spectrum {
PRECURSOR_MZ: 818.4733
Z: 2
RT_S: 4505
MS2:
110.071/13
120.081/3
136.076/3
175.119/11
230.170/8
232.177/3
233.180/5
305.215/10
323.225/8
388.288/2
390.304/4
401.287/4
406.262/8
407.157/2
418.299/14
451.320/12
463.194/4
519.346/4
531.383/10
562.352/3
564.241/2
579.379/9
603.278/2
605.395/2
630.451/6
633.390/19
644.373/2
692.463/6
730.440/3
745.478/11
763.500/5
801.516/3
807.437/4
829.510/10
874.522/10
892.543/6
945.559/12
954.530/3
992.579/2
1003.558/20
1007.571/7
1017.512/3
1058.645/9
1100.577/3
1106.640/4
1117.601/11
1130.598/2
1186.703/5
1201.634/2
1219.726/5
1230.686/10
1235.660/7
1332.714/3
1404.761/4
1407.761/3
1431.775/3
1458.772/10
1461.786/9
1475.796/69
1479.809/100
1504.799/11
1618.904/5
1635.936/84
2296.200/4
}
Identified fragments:
175.119	y1
401.287	y3
644.373	y5
807.437	y6
1003.558	y8
1117.601	y9
1230.686	y10
406.262	b1
519.346	b2
633.390	b3
730.440	b4
829.510	b5
992.579	b6
1235.660	b8
1100.577	y9-NH3
605.395	a3
801.516	a5
1635.936	prec
136.076	imm. Y
305.215	whole tag
Peptide: [TMTpro]-TLNPVYNEILR
P(correct): 99%
Also possible: n/a
Mass error: +0.2 ppm
Explained intensity: 34%
Cleavages seen: 8 of 10
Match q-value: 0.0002
Organism: Rattus norvegicus
Neutral mass: 1634.932 Da

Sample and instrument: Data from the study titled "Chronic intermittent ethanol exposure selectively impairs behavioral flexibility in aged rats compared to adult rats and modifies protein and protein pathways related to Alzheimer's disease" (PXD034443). Sample source (organism): Rattus norvegicus. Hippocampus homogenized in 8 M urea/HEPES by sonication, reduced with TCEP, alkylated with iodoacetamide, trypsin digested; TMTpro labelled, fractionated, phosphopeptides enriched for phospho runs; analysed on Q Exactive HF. Recorded for this sample: material: hippocampus; time: aged (70 weeks old at start); tmt mix: ethanol gavage and water gavage rats; fraction: 6. Enzyme used for proteolysis: trypsin. MS used: Q Exactive HF.